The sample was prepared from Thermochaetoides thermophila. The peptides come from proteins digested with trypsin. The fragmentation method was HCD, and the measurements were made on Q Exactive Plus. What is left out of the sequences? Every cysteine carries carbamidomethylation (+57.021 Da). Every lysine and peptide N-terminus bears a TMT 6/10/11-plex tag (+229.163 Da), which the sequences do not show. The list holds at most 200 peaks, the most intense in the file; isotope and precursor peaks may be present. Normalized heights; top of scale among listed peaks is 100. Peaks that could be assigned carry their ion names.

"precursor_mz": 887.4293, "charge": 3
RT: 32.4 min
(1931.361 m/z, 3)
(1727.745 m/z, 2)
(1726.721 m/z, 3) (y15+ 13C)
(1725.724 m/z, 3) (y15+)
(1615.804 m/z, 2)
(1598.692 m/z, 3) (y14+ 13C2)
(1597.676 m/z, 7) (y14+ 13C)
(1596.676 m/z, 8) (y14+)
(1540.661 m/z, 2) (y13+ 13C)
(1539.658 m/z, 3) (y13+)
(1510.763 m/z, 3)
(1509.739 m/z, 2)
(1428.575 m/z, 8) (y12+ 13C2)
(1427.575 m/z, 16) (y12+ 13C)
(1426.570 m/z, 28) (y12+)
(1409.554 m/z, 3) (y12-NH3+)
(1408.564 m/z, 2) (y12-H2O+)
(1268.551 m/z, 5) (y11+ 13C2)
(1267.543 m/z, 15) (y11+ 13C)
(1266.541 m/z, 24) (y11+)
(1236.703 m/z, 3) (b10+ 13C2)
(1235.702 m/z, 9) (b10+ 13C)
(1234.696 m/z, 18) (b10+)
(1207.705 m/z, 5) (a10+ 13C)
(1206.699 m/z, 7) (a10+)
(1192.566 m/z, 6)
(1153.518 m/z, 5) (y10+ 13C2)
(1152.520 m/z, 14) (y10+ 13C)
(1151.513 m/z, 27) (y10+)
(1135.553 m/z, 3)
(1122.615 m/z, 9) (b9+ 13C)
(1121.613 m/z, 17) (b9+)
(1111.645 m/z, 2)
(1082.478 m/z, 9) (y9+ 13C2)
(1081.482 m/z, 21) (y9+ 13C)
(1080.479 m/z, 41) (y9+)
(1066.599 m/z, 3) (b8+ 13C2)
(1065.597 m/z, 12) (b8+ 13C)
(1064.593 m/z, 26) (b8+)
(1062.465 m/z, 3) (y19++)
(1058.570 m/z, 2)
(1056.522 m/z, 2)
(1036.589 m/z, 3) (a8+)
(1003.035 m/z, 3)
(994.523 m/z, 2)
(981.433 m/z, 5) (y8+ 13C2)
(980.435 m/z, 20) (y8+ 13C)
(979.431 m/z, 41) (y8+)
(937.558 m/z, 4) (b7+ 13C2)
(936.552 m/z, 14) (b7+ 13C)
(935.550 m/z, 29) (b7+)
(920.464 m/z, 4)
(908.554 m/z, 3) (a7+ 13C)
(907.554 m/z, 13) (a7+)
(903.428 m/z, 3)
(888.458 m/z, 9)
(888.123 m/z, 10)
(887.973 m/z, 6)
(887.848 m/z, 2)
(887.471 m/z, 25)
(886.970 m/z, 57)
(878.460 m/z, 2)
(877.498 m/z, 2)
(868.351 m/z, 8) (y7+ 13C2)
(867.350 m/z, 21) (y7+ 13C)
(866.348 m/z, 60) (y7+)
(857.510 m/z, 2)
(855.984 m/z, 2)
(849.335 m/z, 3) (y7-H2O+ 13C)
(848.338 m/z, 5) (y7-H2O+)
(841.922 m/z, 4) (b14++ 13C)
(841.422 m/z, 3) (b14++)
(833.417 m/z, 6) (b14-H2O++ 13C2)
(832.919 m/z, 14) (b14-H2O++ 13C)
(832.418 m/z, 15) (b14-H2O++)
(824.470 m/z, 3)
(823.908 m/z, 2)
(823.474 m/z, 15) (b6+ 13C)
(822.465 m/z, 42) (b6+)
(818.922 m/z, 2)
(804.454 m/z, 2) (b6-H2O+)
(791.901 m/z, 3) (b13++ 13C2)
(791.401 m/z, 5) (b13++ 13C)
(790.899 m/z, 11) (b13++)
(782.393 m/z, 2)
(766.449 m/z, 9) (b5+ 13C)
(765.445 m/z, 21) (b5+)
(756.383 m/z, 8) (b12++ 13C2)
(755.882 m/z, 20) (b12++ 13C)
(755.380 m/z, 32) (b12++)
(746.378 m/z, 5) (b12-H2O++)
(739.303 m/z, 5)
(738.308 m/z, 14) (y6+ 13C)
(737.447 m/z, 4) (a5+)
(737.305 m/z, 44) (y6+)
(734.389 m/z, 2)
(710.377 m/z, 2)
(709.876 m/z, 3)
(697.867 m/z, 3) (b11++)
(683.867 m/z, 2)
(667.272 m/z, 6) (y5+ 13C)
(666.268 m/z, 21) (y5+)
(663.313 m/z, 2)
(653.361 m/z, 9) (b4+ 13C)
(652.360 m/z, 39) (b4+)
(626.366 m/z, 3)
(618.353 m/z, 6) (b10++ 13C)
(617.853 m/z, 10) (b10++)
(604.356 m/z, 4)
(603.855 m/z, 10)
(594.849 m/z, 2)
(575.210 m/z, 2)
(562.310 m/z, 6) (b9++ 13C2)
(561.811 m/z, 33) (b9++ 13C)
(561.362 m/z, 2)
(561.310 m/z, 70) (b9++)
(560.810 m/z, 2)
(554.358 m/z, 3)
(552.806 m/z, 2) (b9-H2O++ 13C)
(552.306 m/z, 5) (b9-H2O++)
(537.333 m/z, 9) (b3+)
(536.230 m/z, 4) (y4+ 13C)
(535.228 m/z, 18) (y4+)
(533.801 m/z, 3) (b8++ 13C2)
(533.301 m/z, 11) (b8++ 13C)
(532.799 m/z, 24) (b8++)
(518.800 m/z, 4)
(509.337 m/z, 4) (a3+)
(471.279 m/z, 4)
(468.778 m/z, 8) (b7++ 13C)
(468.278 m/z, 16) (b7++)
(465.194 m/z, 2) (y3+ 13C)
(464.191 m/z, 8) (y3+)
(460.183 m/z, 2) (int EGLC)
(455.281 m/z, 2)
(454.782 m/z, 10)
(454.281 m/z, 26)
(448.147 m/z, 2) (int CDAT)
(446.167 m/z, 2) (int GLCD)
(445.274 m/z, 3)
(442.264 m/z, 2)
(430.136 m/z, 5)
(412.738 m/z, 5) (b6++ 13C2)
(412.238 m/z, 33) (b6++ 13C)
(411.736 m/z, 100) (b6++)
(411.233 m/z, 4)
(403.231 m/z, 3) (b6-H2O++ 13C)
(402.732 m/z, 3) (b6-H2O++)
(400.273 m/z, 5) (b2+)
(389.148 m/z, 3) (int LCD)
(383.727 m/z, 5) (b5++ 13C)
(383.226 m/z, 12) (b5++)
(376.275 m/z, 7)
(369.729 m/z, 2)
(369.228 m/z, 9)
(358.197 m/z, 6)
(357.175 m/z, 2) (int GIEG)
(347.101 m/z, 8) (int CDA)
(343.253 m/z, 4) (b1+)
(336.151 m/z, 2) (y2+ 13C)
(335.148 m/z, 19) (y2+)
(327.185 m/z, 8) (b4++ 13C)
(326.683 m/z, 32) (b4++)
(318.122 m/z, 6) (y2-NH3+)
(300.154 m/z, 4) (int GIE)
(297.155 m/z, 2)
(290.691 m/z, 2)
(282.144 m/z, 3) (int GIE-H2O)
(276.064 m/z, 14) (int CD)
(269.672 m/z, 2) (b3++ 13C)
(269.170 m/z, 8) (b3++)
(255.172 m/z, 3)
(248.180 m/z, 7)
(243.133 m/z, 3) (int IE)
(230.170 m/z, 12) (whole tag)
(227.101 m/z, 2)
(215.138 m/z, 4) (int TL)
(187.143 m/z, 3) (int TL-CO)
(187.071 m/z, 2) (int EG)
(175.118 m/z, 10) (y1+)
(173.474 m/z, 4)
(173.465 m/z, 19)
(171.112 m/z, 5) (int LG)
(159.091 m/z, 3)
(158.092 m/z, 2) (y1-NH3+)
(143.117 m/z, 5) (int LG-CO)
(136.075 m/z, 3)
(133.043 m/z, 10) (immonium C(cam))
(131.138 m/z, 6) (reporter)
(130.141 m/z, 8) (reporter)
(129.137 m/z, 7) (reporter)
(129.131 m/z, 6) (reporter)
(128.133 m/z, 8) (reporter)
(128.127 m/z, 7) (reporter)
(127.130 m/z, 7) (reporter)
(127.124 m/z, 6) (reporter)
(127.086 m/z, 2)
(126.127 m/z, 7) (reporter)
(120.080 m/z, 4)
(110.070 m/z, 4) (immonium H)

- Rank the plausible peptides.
  LGHDLGIEGLCDATLEAMAECR [secure, 99%]

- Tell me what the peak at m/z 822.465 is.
  Ion b6+ is the peak at m/z 822.465: the first 6 residues (LGHDLG), charge 1+.

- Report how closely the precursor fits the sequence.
  The expected m/z is 887.4275, making the error +2.0 ppm.

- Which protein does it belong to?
  Bromo domain-containing protein (CTHT_0038800, G0S8N9, Chaetomium thermophilum), residues 131 to 152.

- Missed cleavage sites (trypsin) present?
  No missed sites.